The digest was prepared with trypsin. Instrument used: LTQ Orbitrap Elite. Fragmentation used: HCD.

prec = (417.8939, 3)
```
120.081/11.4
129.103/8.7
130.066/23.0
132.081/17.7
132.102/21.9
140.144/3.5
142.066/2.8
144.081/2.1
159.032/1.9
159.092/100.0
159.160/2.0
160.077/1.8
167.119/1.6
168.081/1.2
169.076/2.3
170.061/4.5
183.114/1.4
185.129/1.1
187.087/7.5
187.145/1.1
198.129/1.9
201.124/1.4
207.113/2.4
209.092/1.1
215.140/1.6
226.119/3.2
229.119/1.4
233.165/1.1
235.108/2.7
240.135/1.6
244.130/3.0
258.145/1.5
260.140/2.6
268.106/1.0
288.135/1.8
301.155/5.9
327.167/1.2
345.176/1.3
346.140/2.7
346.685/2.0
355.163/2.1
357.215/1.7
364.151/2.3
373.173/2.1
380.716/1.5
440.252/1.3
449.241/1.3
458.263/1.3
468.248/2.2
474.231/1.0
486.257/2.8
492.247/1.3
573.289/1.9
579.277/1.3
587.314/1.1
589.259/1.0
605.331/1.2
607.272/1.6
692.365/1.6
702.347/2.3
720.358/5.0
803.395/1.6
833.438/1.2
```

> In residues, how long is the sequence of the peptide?
Length: 10 residues.

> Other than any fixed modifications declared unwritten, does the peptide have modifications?
No reportable modification.

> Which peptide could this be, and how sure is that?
{"LDKESFLTWL": "99%"}

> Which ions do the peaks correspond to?
120.081 [imm(F)], 132.102 [y1], 159.092 [imm(W)], 187.145 [internal LT-CO], 201.124 [a2], 207.113 [internal SF-CO], 215.140 [internal LT], 229.119 [b2], 235.108 [internal SF], 240.135 [internal KE-H2O], 244.130 [internal DK], 258.145 [internal KE], 260.140 [internal TW-CO], 288.135 [internal TW], 327.167 [internal KES-H2O], 345.176 [internal KES], 346.140 [internal ESF-H2O], 355.163 [internal DKE-H2O], 357.215 [b3], 364.151 [internal ESF], 373.173 [internal DKE], 449.241 [internal SFLT], 458.263 [a4], 468.248 [b4-H2O], 486.257 [b4], 492.247 [internal KESF], 573.289 [b5], 692.365 [a6], 702.347 [b6-H2O], 720.358 [b6], 833.438 [b7]

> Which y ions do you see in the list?
y1.

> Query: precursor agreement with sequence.
That is an error of +4.1 ppm, since the calculated m/z is 417.8922.

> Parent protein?
Transcriptional coactivator YAP1 (YAP1, P46937), residues 495 to 504.

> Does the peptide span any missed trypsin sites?
1 missed, following K3.